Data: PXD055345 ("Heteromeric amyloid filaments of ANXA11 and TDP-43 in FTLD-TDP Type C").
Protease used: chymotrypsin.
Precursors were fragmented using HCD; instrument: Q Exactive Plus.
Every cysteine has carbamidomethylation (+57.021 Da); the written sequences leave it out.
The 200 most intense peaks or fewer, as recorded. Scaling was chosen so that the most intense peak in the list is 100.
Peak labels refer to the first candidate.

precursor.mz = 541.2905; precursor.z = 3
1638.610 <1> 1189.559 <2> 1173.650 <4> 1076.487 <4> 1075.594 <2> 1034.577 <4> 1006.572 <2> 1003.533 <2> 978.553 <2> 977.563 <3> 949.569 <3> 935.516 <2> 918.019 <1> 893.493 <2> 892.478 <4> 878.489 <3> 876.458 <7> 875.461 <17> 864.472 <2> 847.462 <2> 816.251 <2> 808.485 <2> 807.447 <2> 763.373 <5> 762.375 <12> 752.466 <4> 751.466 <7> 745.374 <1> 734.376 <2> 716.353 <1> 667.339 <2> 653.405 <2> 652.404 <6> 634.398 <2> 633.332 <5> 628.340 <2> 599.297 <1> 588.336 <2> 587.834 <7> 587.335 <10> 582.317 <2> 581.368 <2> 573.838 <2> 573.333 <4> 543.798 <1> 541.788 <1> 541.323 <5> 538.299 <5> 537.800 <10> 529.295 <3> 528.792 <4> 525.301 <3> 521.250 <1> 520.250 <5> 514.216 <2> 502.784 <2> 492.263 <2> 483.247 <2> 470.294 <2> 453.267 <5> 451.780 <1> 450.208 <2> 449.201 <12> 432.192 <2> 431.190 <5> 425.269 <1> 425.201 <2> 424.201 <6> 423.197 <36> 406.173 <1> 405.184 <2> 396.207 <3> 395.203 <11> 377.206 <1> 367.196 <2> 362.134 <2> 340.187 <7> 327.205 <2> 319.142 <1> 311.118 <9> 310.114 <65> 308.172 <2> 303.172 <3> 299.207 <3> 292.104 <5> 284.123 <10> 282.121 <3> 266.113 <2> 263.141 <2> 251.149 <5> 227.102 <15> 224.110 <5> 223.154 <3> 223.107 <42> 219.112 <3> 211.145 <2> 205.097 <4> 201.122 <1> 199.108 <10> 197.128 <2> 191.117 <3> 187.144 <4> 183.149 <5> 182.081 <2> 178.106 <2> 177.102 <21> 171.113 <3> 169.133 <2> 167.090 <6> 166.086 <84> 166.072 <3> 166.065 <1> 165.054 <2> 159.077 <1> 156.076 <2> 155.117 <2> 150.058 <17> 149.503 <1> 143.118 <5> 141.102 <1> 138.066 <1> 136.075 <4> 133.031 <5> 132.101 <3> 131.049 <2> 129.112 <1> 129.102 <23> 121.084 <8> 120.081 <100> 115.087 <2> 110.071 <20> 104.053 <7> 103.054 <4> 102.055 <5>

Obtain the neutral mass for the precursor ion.
1620.850 Da. Working: subtract the proton mass 1.00728 from the m/z, then multiply by 3.

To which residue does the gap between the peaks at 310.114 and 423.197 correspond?
The step is 113.083; leucine or isoleucine (L/I) has residue mass 113.084 and matches it.

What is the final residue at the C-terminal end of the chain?
That is phenylalanine (F).

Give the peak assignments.
166.086 → y1+ +F
223.107 → y2+ +G
449.201 → y4+ +PE
310.114 → b3+ +DGH
423.197 → b4+ +L
520.250 → b5+ +P
633.332 → b6+ +I
762.375 → b7+ +E
875.461 → b8+ +I
537.800 → b10++ +KA
1173.650 → b11+ +V
587.335 → b11++
205.097 → y2-H2O+
431.190 → y4-H2O+
292.104 → b3-H2O+
405.184 → b4-H2O+
528.792 → b10-H2O++
282.121 → a3+
395.203 → a4+
734.376 → a7+
847.462 → a8+
143.118 → int(AV-CO)
169.133 → int(VP-CO)
171.113 → int(AV)
183.149 → int(LP-CO)
197.128 → int(VP)
199.108 → int(PE-CO)
211.145 → int(LP)
223.154 → int(HL-CO)
227.102 → int(PE)
251.149 → int(HL)
266.113 → int(PEG-H2O)
284.123 → int(PEG)
299.207 → int(KAV)
308.172 → int(GHL)
340.187 → int(PIE)
453.267 → int(LPIE)
581.368 → int(PIEIK)
652.404 → int(PIEIKA)
102.055 → imm. E
110.071 → imm. H
120.081 → imm. F
121.084 → imm. F M+1
167.090 → y1+ M+1
224.110 → y2+ M+1
311.118 → b3+ M+1
396.207 → a4+ M+1
424.201 → b4+ M+1
425.201 → b4+ M+2
432.192 → y4-H2O+ M+1
450.208 → y4+ M+1
521.250 → b5+ M+1
529.295 → b10-H2O++ M+1
538.299 → b10++ M+1
587.834 → b11++ M+1
588.336 → b11++ M+2
653.405 → int(PIEIKA) M+1
763.373 → b7+ M+1
876.458 → b8+ M+1

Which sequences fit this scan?
DGHLPIEIKAVPEGF - almost certain

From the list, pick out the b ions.
b3, b4, b5, b6, b7, b8, b10 and b11.

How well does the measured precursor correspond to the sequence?
Error in ppm: -0.9 (calculated m/z 541.2910).